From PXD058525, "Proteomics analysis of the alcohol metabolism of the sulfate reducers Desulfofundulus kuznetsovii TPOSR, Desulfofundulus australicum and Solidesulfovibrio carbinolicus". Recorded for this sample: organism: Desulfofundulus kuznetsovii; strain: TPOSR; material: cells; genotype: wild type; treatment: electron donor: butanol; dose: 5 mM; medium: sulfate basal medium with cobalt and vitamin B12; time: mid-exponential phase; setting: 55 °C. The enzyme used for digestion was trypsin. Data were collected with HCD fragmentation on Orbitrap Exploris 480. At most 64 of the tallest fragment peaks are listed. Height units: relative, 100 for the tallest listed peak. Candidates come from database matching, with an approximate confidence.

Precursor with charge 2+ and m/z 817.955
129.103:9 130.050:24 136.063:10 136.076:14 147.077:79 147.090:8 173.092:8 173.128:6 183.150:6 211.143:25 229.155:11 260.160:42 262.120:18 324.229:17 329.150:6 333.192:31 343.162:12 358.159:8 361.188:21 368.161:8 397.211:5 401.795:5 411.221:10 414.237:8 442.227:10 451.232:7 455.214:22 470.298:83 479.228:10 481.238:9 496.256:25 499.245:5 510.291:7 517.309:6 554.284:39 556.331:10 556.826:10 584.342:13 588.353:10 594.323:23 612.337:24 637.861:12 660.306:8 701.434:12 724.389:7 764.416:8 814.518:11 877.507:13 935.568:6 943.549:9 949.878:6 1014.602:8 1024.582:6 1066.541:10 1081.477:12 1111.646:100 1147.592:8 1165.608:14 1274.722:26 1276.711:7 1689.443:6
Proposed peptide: FGGVYPAEIIAQTLR
Assignment confidence: 0.99
Modifications: none
Explained intensity: 30%
Bond coverage: 9 of 14
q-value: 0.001
Neutral mass: 1633.895 Da
Ion assignments: 1111.646 is y10; 333.192 is a4; 1274.722 is y11; 361.188 is b4; 262.120 is b3; 136.076 is imm. Y; 637.861 is y11++; 701.434 is y6; 814.518 is y7; 588.353 is y5; 556.331 is y10++; 943.549 is y8; 1014.602 is y9; 414.237 is IAQT internal; 517.309 is y4